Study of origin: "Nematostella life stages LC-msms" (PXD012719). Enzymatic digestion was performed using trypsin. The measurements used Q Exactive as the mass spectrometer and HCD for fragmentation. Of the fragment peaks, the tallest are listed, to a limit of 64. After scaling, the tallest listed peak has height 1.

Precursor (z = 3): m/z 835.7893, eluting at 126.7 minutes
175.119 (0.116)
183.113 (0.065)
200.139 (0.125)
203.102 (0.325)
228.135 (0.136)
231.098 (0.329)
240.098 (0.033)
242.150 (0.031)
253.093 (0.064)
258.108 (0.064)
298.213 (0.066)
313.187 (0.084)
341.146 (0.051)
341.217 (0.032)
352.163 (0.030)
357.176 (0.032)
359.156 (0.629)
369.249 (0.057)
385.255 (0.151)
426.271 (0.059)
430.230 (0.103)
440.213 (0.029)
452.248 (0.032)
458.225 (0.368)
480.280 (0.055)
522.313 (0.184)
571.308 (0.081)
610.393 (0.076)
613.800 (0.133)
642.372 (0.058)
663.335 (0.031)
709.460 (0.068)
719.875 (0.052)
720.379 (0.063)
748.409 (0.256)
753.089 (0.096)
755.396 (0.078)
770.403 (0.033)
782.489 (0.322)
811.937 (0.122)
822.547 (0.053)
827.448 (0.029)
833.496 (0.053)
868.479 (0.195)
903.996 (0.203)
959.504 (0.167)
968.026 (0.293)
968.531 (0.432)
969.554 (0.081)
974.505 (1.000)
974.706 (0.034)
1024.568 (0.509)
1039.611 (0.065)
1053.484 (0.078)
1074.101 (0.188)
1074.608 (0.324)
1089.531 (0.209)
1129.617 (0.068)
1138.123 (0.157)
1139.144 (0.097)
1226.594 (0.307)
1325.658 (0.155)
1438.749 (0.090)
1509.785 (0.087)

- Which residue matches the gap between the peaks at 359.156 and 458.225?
  A gap of 99.069 fits valine (V), residue mass 99.068.

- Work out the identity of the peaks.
  175.119 → y1
200.139 → internal QV-CO
203.102 → a2
228.135 → internal QV
231.098 → b2
240.098 → internal EQ-H2O
242.150 → internal IQ
253.093 → internal HD
258.108 → internal EQ
298.213 → internal ALL
313.187 → internal IQA
341.146 → b3-H2O
341.217 → internal QVI
352.163 → internal VHD
357.176 → internal EQV
359.156 → b3
369.249 → internal ALLA
385.255 → y3
426.271 → internal IQAL
430.230 → a4
440.213 → b4-H2O
458.225 → b4
522.313 → y4
571.308 → b5
613.800 → y10++
663.335 → y11++
719.875 → y12++
720.379 → y12++ 13C
748.409 → y6
755.396 → y13++
770.403 → b7
811.937 → y14++
868.479 → y15++
903.996 → y16++
959.504 → y17-NH3++
968.026 → y17++
968.531 → y17++ 13C
974.505 → y8
1024.568 → y18++
1074.101 → y19++
1074.608 → y19++ 13C
1089.531 → y9
1129.617 → y20-NH3++
1138.123 → y20++
1226.594 → y10
1325.658 → y11
1438.749 → y12
1509.785 → y13

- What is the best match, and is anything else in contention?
  TEQVIQALLALVHDPEPEHPLR
Match confidence: firm

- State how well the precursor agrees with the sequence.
  +2.9 ppm, based on a calculated m/z of 835.7869.